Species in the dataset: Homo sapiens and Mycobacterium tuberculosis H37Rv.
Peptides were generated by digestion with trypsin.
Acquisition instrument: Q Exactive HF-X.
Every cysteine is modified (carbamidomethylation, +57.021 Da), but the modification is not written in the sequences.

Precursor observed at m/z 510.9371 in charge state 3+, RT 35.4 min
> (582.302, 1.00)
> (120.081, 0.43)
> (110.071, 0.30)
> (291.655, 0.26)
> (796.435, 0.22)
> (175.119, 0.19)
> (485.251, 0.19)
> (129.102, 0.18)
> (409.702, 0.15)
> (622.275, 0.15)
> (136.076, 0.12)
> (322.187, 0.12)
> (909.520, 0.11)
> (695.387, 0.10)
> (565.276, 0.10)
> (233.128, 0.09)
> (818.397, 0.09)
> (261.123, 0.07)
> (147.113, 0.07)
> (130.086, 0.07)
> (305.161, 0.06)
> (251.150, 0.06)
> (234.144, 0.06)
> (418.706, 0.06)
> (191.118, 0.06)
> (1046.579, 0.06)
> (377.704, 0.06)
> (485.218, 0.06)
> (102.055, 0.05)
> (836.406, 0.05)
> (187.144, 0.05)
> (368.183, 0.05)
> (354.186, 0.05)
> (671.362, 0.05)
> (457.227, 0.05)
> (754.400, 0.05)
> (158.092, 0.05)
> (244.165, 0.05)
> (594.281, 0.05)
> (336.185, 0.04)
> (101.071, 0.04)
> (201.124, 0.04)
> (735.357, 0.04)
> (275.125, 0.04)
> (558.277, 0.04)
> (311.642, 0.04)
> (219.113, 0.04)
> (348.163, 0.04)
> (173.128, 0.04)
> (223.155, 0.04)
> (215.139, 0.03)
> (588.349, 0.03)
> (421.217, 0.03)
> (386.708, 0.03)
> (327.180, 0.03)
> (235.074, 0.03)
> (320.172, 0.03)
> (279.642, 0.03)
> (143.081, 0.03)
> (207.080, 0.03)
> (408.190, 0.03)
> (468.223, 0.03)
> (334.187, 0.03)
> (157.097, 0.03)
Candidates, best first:
- M(ox)SLHHLTIPYFR	almost certain
Mods: oxidation on M1
Mass error: +5.3 ppm
Matched intensity: 81%
Bonds covered: 10 of 11
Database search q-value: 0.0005
Protein: Alpha-1-antichymotrypsin (SERPINA3, P01011)
Protein positions: 244-255
Observed mass: 1529.789 Da
Termini: one end was not made by the enzyme
Ion assignments: y(4) 582.302; Imm-F 120.081; Imm-H 110.071; y(4)++ 291.655; y(6) 796.435; y(1) 175.119; y(3) 485.251; b(7)-H2O++ 409.702; b(5) 622.275; Imm-Y 136.076; y(2) 322.187; y(7) 909.520; y(5) 695.387; y(4)-NH3 565.276; int. PY-CO 233.128; b(7)-H2O 818.397; int. PY 261.123; y(2)-NH3 305.161; int. LH 251.150; b(7)++ 418.706; y(8) 1046.579; b(4) 485.218; b(7) 836.406; int. LT-CO 187.144; b(6)++ 368.183; b(6)-CH4SO 671.362; y(1)-NH3 158.092; a(5) 594.281; int. SL 201.124; b(6) 735.357; int. HH 275.125; b(5)-CH4SO 558.277; b(5)++ 311.642; b(3) 348.163; int. SL-CO 173.128; int. LH-CO 223.155; int. LT 215.139; b(4)-CH4SO 421.217; b(2) 235.074; a(2) 207.080; int. PYF 408.190; y(3)-NH3 468.223